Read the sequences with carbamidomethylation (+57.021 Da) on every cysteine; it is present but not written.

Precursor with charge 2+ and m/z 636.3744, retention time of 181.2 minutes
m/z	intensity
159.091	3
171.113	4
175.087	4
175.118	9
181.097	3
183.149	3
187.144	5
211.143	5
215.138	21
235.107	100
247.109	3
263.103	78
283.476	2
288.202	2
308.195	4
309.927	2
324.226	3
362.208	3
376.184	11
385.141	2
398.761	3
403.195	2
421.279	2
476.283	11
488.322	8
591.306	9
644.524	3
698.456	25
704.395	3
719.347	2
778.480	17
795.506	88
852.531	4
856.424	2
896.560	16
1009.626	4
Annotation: 288.20: y(2); 488.32: y(4); 698.46: y(6); 795.51: y(7); 896.56: y(8); 1009.63: y(9); 263.10: b(2); 376.18: b(3); 778.48: y(7)-NH3; 235.11: a(2); 183.15: PL-CO internal; 187.14: LT-CO internal; 211.14: PL internal; 215.14: LT internal; 308.20: PPL internal; 324.23: PLL internal; 362.21: FLT internal; 421.28: PPLL internal
Matches:
1. DFLTPPLLSVR(me)	50%
2. other	50%
Precursor neutral mass: 1270.734 Da

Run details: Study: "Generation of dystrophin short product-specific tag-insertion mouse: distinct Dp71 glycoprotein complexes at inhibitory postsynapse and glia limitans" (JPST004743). Sample origin: Mus musculus. Proteins were cut into peptides with trypsin. Peptides were fragmented with HCD and the spectra were recorded on Q Exactive.